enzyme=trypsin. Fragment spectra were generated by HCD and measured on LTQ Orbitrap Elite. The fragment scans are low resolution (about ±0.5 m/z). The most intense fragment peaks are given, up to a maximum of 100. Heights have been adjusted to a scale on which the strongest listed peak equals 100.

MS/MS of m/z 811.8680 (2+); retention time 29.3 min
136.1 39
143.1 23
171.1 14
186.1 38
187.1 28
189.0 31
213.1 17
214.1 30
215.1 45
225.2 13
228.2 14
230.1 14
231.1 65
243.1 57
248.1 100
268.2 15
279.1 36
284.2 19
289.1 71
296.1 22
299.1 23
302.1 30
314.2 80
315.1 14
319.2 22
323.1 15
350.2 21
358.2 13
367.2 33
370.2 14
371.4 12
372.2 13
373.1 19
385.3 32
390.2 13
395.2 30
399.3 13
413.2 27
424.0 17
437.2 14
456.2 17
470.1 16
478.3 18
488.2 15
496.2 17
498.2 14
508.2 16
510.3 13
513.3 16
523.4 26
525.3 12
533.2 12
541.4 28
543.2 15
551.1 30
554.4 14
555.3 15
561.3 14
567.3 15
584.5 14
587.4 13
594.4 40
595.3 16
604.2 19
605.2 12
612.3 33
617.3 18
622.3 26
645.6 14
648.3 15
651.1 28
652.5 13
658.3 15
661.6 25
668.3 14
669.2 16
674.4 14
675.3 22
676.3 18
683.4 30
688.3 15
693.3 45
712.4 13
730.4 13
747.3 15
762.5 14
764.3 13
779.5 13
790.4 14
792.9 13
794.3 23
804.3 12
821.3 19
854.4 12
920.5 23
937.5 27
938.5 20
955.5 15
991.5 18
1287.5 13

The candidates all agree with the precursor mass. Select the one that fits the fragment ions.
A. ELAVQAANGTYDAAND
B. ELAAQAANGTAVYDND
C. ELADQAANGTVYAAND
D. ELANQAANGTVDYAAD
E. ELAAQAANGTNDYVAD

Which one? A, ELAVQAANGTYDAAND. The b and y ions that match come to 12 for A, 7 for B, 6 for C, 3 for D and 6 for E.

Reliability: very high
Annotation:
  248.1 y2
  319.2 y3
  390.2 y4
  668.3 y6
  243.1 b2
  314.2 b3
  413.2 b4
  541.4 b5
  612.3 b6
  683.4 b7
  854.4 b9
  955.5 b10
  230.1 y2-H2O
  231.1 y2-NH3
  302.1 y3-NH3
  373.1 y4-NH3
  488.2 y5-NH3
  225.2 b2-H2O
  296.1 b3-H2O
  395.2 b4-H2O
  523.4 b5-H2O
  594.4 b6-H2O
  937.5 b10-H2O
  215.1 a2
  385.3 a4
  513.3 a5
  136.1 immonium Y